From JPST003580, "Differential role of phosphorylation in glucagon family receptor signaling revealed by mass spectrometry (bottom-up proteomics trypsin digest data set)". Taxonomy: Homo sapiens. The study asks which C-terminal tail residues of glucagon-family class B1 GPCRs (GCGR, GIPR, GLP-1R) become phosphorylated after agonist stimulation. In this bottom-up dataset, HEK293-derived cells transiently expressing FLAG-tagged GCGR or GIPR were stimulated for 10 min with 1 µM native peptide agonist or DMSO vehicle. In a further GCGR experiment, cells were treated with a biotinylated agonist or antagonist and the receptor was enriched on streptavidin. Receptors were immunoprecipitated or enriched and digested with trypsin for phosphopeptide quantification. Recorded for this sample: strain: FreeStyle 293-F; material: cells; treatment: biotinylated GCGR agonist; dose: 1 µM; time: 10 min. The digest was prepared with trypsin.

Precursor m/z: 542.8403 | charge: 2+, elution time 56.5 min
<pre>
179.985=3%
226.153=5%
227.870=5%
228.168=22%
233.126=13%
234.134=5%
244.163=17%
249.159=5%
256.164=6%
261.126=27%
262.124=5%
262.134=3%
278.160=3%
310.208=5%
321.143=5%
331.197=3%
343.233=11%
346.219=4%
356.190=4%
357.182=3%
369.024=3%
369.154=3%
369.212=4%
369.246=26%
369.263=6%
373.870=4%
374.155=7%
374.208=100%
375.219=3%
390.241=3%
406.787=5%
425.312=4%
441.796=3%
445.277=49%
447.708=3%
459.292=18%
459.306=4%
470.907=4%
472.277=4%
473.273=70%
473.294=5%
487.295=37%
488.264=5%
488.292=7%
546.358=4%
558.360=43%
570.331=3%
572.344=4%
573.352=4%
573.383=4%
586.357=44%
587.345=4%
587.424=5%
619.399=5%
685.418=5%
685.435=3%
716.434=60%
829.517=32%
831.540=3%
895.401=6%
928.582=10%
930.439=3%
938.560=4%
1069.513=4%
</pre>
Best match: (+57.02)-VVLPYLVPK, 85%; none of these, 15%
Modifications: carbamidomethylation on the N-terminus
Elemental formula: C54H89N11O12
Calculated mass: 1083.6692 Da
Matched intensity: 47%
Backbone bonds with an ion: 6 of 8
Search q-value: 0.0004
From protein: Stalled ribosome sensor GCN1 (GCN1, Q92616)
Residues: 2075-2083
Fragment matches: 244.163: y_2; 343.233: y_3; 716.434: y_6; 829.517: y_7; 928.582: y_8; 256.164: b_2; 369.246: b_3; 938.560: b_8; 226.153: y_2-18; 228.168: a_2; 310.208: int(VLP); 374.208: int(LPY); 473.273: int(VLPY)